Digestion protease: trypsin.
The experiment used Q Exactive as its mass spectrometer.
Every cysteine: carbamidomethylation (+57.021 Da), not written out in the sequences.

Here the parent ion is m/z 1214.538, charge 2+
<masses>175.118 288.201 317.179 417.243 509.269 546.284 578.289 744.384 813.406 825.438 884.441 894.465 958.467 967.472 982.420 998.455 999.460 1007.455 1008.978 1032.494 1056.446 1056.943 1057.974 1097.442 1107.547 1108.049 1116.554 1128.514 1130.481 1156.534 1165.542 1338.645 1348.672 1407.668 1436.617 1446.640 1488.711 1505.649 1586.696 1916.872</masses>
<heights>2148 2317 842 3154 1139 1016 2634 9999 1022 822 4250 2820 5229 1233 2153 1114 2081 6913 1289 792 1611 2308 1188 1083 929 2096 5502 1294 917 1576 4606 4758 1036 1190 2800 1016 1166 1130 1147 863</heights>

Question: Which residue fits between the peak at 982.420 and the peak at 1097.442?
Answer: The difference is 115.022, which corresponds to aspartate (D), residue mass 115.027.

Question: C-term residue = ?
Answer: R, that is, arginine.

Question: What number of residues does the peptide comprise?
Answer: 21 residues in total.

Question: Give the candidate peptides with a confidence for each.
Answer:
- SKTPPSNLS[Phospho]PIEDAS[Phospho]PTEELR	confident, 99%

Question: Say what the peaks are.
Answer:
- y1, 175.118
- y2, 288.201
- b3, 317.179
- y3, 417.243
- int(PPSNL), 509.269
- y4, 546.284
- y6, 744.384
- y7-H3PO4, 813.406
- b8, 825.438
- y8-H3PO4, 884.441
- b9-H3PO4, 894.465
- y8, 982.420
- y9-H3PO4, 999.460
- y18-H3PO4(2+), 1007.455
- y18(2+), 1056.446
- y18(2+) iso1, 1056.943
- y19-H3PO4(2+), 1057.974
- y9, 1097.442
- y10-H3PO4, 1128.514
- parent-H3PO4(2+), 1165.542
- y12-H3PO4, 1338.645
- b13-H3PO4, 1348.672
- y12, 1436.617
- b13, 1446.640
- y13-H3PO4, 1505.649
- b15-H3PO4, 1586.696

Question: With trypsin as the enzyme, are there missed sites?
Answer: 1; cleavage was missed after K2.